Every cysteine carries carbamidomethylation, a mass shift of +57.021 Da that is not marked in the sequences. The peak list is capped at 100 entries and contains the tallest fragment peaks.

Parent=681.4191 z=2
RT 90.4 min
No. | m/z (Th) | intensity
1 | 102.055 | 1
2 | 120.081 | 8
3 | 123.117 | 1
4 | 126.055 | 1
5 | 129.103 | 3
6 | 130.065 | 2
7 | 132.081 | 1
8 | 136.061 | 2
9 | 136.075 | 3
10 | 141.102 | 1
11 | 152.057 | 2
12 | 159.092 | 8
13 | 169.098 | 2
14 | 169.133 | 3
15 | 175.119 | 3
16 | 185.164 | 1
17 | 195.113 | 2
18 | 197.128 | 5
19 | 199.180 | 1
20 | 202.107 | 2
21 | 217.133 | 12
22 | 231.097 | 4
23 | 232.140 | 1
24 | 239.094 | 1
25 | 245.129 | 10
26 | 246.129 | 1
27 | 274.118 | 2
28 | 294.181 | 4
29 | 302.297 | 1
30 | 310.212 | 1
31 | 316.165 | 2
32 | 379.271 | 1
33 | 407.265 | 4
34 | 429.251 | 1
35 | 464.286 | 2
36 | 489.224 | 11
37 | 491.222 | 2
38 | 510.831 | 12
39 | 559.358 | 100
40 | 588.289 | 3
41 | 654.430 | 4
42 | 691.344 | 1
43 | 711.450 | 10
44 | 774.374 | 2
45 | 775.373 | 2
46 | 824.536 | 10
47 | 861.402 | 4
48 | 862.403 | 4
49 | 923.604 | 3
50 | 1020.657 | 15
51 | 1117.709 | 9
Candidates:
  PFPPVLGPLVLGR | 0.99
Theoretical neutral mass: 1360.8231 Da
Precursor error: +0.4 ppm
Share of listed intensity explained: 74%
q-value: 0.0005
Taxon: Ectocarpus siliculosus
Measured neutral mass: 1360.824 Da
Peptide ends: one end was not made by the enzyme
Interpreted peaks: {"120.081": "Imm-F", "169.133": "int PV-28", "175.119": "y(1)", "195.113": "int PP", "197.128": "int PV", "217.133": "a(2)", "232.140": "y(2)", "245.129": "b(2)", "294.181": "int PPV", "310.212": "int PVL", "407.265": "int PPVL", "464.286": "int PPVLG", "510.831": "y(10)(2+)", "559.358": "y(11)(2+)", "654.430": "y(6)", "711.450": "y(7)", "824.536": "y(8)", "923.604": "y(9)", "1020.657": "y(10)", "1117.709": "y(11)"}

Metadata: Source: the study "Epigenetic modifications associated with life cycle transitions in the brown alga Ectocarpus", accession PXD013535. This sample is of Ectocarpus siliculosus origin. Conditions of this sample: strain: Ec32; material: histones from isolated nuclei; extract: acid-extracted histones, SDS-PAGE gel band, protease digest. Cleaved with trypsin. Instrument used: Q Exactive HF-X. Fragmentation used: HCD.